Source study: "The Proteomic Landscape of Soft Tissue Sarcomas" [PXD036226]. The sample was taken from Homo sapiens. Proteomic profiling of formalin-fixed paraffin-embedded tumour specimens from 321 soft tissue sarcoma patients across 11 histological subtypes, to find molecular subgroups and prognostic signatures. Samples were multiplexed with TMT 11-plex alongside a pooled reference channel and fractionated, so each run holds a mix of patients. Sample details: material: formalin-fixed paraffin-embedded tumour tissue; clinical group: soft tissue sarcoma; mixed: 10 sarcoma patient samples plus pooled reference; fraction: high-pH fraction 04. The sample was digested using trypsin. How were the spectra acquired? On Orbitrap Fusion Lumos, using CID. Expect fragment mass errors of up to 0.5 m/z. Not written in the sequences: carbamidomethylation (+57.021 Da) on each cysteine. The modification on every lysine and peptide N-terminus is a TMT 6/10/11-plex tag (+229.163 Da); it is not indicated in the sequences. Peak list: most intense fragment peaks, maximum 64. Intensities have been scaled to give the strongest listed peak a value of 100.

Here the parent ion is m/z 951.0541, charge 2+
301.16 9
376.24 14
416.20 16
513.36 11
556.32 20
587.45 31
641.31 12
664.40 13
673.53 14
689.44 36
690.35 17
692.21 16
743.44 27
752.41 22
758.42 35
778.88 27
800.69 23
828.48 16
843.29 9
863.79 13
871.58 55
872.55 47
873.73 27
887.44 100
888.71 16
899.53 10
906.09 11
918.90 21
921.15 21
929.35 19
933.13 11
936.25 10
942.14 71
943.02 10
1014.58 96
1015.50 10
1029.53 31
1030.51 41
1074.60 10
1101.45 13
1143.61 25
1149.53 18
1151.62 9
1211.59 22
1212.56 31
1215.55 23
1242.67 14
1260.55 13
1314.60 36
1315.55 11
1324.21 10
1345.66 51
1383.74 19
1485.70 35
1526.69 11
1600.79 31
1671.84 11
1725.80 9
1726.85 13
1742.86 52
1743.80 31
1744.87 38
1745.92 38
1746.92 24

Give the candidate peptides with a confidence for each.
KVNVDEVGGEALGR
Conf.: 99%

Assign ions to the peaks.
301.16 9 unknown
376.24 14 unknown
416.20 16 y4
513.36 11 unknown
556.32 20 unknown
587.45 31 b1
641.31 12 y7-H2O
664.40 13 unknown
673.53 14 unknown
689.44 36 unknown
690.35 17 unknown
692.21 16 unknown
743.44 27 b10^2
752.41 22 unknown
758.42 35 y8
778.88 27 b11^2
800.69 23 unknown
828.48 16 unknown
843.29 9 unknown
863.79 13 unknown
871.58 55 a4
872.55 47 unknown
873.73 27 unknown
887.44 100 y9
888.71 16 unknown
899.53 10 b4
906.09 11 unknown
918.90 21 unknown
921.15 21 unknown
929.35 19 unknown
933.13 11 unknown
936.25 10 unknown
942.14 71 prec-H2O^2
943.02 10 unknown
1014.58 96 b5
1015.50 10 b5 iso1
1029.53 31 unknown
1030.51 41 unknown
1074.60 10 unknown
1101.45 13 y11
1143.61 25 b6
1149.53 18 unknown
1151.62 9 unknown
1211.59 22 unknown
1212.56 31 unknown
1215.55 23 y12
1242.67 14 b7
1260.55 13 unknown
1314.60 36 y13
1315.55 11 y13 iso1
1324.21 10 unknown
1345.66 51 unknown
1383.74 19 unknown
1485.70 35 b10
1526.69 11 unknown
1600.79 31 unknown
1671.84 11 unknown
1725.80 9 unknown
1726.85 13 b13
1742.86 52 unknown
1743.80 31 unknown
1744.87 38 unknown
1745.92 38 unknown
1746.92 24 unknown

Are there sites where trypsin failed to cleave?
1, on the C-terminal side of K1.

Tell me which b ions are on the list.
b1, b4, b5, b6, b7, b10, b11 and b13.

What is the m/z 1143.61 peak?
At m/z 1143.61: b6, corresponding to the first 6 residues (KVNVDE), charge 1+.

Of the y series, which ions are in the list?
y4, y8, y9, y11, y12 and y13.